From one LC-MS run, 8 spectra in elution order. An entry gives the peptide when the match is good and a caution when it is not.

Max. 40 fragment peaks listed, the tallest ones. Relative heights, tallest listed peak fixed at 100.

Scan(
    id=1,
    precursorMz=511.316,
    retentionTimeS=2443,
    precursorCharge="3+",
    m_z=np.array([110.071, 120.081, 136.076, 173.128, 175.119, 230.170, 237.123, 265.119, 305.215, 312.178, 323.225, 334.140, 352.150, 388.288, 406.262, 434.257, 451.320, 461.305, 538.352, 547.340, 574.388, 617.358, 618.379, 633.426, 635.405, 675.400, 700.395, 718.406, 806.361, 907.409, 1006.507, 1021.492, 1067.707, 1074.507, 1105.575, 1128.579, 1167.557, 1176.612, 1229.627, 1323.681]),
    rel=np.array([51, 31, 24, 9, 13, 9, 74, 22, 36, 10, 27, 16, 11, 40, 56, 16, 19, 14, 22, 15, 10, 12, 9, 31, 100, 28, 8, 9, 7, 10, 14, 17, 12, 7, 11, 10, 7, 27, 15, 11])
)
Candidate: TYSLK(tmtpro)PSK(tmtpro)
Est. probability: 0.99
Also possible: none close
Molecular formula: C58[13C]14H120N12[15N]4O19 | Backbone bonds with an ion: 6 of 7 | Precursor neutral mass: 1530.926 Da | Stretches of unproven order: T1-Y2
Interpreted peaks:
136.076	immonium Y
237.123	a2+
265.119	b2+
305.215	tag ion
334.140	b3-H2O+
352.150	b3+
451.320	y1+
538.352	y2+
618.379	y3-NH3+
633.426	internal-SLK(tmtpro)
635.405	y3+
1067.707	y4+

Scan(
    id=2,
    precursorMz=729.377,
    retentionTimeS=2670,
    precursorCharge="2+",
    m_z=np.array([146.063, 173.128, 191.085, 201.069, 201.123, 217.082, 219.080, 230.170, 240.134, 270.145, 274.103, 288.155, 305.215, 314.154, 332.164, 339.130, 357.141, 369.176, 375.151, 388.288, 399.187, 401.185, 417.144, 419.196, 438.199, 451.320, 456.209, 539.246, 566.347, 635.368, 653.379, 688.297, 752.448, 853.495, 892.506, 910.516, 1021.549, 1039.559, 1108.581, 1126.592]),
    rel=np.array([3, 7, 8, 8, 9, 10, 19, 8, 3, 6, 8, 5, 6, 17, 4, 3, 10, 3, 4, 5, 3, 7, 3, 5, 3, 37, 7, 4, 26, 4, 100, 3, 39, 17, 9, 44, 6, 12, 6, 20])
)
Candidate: MSISEGTVSDK(tmtpro)
Est. probability: 0.99
Also possible: none close
Molecular formula: C54[13C]7H105N13[15N]2O23S | Backbone bonds with an ion: 9 of 10 | Precursor neutral mass: 1456.739 Da | Stretches of unproven order: M1-S2
Interpreted peaks:
173.128	internal-SI-CO
191.085	a2+
201.069	b2-H2O+
201.123	internal-SI
217.082	internal-SE
219.080	b2+
270.145	internal-SIS-H2O
274.103	internal-SEG
288.155	internal-SIS
305.215	tag ion
314.154	b3-H2O+
332.164	b3+
375.151	internal-SEGT
401.185	b4-H2O+
419.196	b4+
451.320	y1+
566.347	y2+
635.368	y3-H2O+
653.379	y3+
688.297	b7-H2O+
752.448	y4+
853.495	y5+
892.506	y6-H2O+
910.516	y6+
1021.549	y7-H2O+
1039.559	y7+
1108.581	y8-H2O+
1126.592	y8+

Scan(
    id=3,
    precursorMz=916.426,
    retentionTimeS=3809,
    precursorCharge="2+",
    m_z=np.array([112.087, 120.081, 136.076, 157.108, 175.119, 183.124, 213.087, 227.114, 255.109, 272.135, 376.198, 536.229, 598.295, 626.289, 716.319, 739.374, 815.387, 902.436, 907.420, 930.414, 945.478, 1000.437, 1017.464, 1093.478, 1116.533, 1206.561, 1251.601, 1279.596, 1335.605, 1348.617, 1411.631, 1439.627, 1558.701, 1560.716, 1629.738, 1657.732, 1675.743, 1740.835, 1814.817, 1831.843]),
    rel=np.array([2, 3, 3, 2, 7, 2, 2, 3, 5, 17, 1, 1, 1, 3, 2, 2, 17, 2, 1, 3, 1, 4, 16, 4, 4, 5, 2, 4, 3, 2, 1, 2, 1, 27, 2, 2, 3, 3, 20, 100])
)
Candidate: RDPQELYDVYC(cam)FAR
Est. probability: 0.99
Also possible: none close
Molecular formula: C81H118N22O25S | Backbone bonds with an ion: 11 of 13 | Precursor neutral mass: 1830.837 Da | Stretches of unproven order: P3-Q4, F12-A13
Interpreted peaks:
112.087	immonium R-NH3
120.081	immonium F
136.076	immonium Y
157.108	y1-H2O+
175.119	y1+
213.087	internal-DP
255.109	b2-NH3+
272.135	b2+
376.198	y3-NH3+
536.229	y4-NH3+
598.295	a5+
626.289	b5+
716.319	y5+
739.374	b6+
815.387	y6+
902.436	b7+
907.420	precursor-H2O++
930.414	y7+
1000.437	b8-NH3+
1017.464	b8+
1093.478	y8+
1116.533	b9+
1206.561	y9+
1251.601	a10+
1279.596	b10+
1335.605	y10+
1411.631	a11+
1439.627	b11+
1560.716	y12+
1629.738	a13+
1657.732	b13+
1675.743	y13+
1831.843	precursor+

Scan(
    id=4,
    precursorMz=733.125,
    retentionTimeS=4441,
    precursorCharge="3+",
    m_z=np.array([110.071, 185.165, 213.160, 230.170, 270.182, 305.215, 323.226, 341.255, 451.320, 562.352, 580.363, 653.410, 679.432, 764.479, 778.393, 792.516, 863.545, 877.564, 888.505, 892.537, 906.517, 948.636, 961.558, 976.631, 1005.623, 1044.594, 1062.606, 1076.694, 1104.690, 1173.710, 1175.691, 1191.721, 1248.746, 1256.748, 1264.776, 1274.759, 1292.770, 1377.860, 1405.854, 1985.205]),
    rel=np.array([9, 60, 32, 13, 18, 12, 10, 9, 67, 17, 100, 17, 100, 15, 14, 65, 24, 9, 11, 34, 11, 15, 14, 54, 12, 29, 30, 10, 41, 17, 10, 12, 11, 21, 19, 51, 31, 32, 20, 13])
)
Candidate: VLGVQRPLLQSTIIVEK(tmtpro)
Est. probability: 0.99
Also possible: none close
Molecular formula: C94[13C]7H178N24[15N]2O27 | Backbone bonds with an ion: 12 of 16 | Precursor neutral mass: 2196.353 Da | Stretches of unproven order: V1-L2, V4-R6, P7-L8
Interpreted peaks:
185.165	a2+
213.160	b2+
270.182	b3+
305.215	tag ion
451.320	y1+
562.352	y2-H2O+
580.363	y2+
653.410	b6+
679.432	y3+
792.516	y4+
863.545	b8+
948.636	a9+
976.631	b9+
1076.694	a10+
1104.690	b10+
1173.710	b11-H2O+
1191.721	b11+
1264.776	a12+
1274.759	b12-H2O+
1292.770	b12+
1377.860	a13+
1405.854	b13+
1985.205	y15+

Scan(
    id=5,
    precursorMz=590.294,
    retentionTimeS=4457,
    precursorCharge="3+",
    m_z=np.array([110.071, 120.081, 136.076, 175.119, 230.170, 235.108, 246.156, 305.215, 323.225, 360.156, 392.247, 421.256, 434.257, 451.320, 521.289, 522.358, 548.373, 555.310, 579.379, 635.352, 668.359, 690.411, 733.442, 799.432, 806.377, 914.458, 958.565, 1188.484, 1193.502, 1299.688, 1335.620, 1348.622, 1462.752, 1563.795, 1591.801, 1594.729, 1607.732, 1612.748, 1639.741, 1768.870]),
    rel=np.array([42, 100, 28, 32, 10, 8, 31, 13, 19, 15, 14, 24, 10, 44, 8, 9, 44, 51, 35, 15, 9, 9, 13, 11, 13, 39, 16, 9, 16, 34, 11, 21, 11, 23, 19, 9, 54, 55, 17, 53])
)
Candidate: (tmtpro)-EYATEVDVDFVR, carrying a sodium ion in place of a proton (+21.982 Da) at an undetermined site
Est. probability: 0.30
Also possible: something unlisted, probability 0.70
Precursor neutral mass: 1767.860 Da
Interpreted peaks:
120.081	immonium F
136.076	immonium Y
175.119	y1+
305.215	tag ion
421.256	y3+
434.257	b1+
635.352	y5+
668.359	b3+
1335.620	y11+
1348.622	b9+
1768.870	precursor+

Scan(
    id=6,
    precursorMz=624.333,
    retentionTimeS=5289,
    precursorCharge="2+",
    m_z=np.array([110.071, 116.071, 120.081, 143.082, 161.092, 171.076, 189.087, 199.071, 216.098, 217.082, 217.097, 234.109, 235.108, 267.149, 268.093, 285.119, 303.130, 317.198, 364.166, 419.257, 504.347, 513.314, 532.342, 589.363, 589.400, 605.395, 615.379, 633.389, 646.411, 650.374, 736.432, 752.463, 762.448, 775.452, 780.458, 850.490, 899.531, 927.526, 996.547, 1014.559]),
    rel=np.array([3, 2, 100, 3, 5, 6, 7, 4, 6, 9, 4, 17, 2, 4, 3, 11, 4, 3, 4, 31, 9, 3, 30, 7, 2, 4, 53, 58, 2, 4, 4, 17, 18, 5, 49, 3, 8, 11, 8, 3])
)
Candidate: (tmtpro)-NITFFSTN
Est. probability: 0.99
Also possible: none close
Molecular formula: C51[13C]7H87N11[15N]2O17 | Backbone bonds with an ion: 6 of 7 | Precursor neutral mass: 1246.651 Da | Peptide ends: one end was not made by the enzyme | Stretches of unproven order: T7-N8
Interpreted peaks:
120.081	immonium F
161.092	internal-ST-CO
171.076	internal-ST-H2O
189.087	internal-ST
216.098	y2-H2O+
217.082	y2-NH3+
217.097	internal-FS-H2O
234.109	y2+
235.108	internal-FS
303.130	y3-H2O+
419.257	b1+
504.347	a2+
532.342	b2+
605.395	a3+
615.379	b3-H2O+
633.389	b3+
752.463	a4+
762.448	b4-H2O+
780.458	b4+
899.531	a5+
927.526	b5+
996.547	b6-H2O+
1014.559	b6+

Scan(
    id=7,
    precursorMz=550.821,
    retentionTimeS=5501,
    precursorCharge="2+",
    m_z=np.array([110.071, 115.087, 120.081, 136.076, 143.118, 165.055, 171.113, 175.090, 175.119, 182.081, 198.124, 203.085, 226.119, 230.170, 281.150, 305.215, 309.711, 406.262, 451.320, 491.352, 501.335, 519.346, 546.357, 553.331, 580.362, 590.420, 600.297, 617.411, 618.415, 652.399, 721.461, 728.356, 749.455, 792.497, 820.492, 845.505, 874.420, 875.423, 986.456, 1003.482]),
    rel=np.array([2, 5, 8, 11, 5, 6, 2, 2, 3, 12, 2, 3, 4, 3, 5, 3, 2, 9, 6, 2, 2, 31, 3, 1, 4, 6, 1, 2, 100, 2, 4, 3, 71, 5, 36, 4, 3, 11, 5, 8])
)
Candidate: (tmtpro)-TLVMAVY
Est. probability: 0.99
Also possible: none close
Molecular formula: C45[13C]7H86N8[15N]2O13S | Backbone bonds with an ion: 6 of 6 | Precursor neutral mass: 1099.627 Da | Peptide ends: one end was not made by the enzyme | Stretches of unproven order: none
Interpreted peaks:
136.076	immonium Y
143.118	internal-AV-CO
171.113	internal-AV
175.090	internal-MA-CO
182.081	y1+
203.085	internal-MA
281.150	y2+
305.215	tag ion
406.262	b1+
491.352	a2+
501.335	b2-H2O+
519.346	b2+
590.420	a3+
618.415	b3+
721.461	a4+
749.455	b4+
792.497	a5+
820.492	b5+

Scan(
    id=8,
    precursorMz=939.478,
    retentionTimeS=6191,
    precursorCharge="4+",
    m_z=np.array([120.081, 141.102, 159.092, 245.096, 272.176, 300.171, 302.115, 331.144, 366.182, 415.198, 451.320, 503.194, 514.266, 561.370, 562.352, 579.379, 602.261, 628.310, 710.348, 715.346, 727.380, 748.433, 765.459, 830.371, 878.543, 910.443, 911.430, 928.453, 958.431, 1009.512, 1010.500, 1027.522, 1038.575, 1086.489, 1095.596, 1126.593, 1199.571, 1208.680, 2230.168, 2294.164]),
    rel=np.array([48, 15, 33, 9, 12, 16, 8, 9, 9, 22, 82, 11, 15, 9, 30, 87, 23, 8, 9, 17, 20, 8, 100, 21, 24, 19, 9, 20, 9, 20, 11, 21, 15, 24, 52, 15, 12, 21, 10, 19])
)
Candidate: IWDVNVNSVVSTFPM(ox)GSNVLDQQLGC(cam)LWQK(tmtpro)
Est. probability: 0.90
Also possible: IWDVNVNSVVSTFP(ox)MGSNVLDQQLGC(cam)LWQK(tmtpro), probability 0.10
Too few site-determining ions to place the modification firmly.
Molecular formula: C161[13C]7H261N41[15N]2O50S2 | Backbone bonds with an ion: 16 of 29 | Precursor neutral mass: 3753.883 Da | Stretches of unproven order: I1-W2, N7-S8, S11-F13, P14-Q23
Interpreted peaks under the best match:
120.081	immonium F
159.092	immonium W
245.096	internal-PM(ox)
272.176	a2+
300.171	b2+
302.115	internal-WD
331.144	internal-LGC(cam)
415.198	b3+
451.320	y1+
503.194	internal-PM(ox)GSN
514.266	b4+
561.370	y2-H2O+
562.352	y2-NH3+
579.379	y2+
602.261	internal-PM(ox)GSNV
628.310	b5+
710.348	b6-NH3+
727.380	b6+
748.433	y3-NH3+
765.459	y3+
878.543	y4+
910.443	b8-H2O+
911.430	b8-NH3+
928.453	b8+
1009.512	b9-H2O+
1010.500	b9-NH3+
1027.522	b9+
1038.575	y5+
1095.596	y6+
1126.593	b10+
1208.680	y7+
2230.168	y17-CH4SO+
2294.164	y17+

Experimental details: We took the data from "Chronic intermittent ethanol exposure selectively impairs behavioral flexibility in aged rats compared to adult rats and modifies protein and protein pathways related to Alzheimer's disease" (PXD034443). Species: Rattus norvegicus. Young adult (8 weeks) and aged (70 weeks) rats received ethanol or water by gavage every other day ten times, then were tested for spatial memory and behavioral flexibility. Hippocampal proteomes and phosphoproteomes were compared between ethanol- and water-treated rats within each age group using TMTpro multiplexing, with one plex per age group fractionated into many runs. Conditions of this sample: material: hippocampus; time: young adult (8 weeks old at start); tmt mix: ethanol gavage and water gavage rats; fraction: 11. The digesting enzyme was trypsin. The instrument in this experiment was Q Exactive HF.